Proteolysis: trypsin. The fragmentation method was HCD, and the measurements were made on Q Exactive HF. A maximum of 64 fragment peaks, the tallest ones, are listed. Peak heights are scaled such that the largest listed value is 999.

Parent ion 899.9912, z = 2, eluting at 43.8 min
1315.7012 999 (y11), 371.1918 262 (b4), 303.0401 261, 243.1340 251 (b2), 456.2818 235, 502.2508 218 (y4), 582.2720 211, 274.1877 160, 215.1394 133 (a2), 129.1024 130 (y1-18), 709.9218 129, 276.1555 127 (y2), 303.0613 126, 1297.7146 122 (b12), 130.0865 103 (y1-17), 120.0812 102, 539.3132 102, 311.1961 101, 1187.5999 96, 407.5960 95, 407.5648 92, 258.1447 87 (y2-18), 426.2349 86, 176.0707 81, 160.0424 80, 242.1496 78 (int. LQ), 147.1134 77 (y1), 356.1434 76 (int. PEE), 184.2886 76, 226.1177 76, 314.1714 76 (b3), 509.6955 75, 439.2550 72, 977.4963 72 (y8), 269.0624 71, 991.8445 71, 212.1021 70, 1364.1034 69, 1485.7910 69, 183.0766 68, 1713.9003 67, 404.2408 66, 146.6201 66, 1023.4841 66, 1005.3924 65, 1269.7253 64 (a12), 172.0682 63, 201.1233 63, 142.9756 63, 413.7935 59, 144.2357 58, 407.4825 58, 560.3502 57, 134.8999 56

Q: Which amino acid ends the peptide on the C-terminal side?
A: K, that is, lysine.

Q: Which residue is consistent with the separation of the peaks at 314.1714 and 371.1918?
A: Difference 57.0204, in line with glycine (G) (residue mass 57.0215).

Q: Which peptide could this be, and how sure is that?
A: LEAGLPLQVRGYPEEK (0.99)

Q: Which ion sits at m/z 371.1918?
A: m/z 371.1918 is assigned as b4, that is, the first 4 residues (LEAG), charge 1+.